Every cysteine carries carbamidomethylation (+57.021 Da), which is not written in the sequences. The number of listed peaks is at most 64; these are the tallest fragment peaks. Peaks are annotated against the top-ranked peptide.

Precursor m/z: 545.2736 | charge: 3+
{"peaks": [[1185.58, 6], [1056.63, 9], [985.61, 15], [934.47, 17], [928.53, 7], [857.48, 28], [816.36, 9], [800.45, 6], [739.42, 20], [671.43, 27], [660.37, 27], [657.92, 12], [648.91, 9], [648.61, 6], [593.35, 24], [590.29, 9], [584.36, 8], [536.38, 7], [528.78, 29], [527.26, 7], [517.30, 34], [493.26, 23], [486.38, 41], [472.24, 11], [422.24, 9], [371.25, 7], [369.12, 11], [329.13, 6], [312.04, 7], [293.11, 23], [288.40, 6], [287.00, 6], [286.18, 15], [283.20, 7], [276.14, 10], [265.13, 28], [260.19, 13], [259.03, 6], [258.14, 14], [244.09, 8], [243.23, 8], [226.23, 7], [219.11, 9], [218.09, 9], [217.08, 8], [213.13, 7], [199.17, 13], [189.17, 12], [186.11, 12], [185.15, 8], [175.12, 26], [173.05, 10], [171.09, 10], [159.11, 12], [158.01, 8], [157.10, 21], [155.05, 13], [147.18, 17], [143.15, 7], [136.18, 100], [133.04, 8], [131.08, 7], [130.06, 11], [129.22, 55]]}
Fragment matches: a2 (129.22), Y immonium (136.18), b2 (157.10), y1 (175.12), y2 (288.40), y3-18 (371.25), y4 (486.38), y10(2+) or y14(3+) (493.26), y11(2+) (528.78), y12-18(2+) (584.36), y12(2+) (593.35), y13-18(2+) (648.91), y13(2+) (657.92), y6 (671.43), y14(2+) (739.42), y7 (800.45), b9-18 (816.36), y8 (857.48), y9 (928.53), y10 (985.61), y11 (1056.63), y12 (1185.58)
Call: GVYEEAGAGEGKPTIR [confident, 99%]
Modifications: none
Molecular formula: C70H112N20O25
Monoisotopic mass: 1632.8107 Da
Cleavages seen: 12 of 15
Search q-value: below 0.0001
Protein: Flavin reductase like domain-containing protein (AB1Y20_000628, A0AB34KAY5)
Protein positions: 199-214
Observed mass: 1632.799 Da

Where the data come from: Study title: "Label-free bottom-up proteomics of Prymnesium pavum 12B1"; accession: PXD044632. Species of origin: Prymnesium parvum. The sample was digested using trypsin. Fragmentation by HCD; spectra measured on Orbitrap Fusion. Low-resolution MS/MS; allow 0.5 m/z on fragment masses.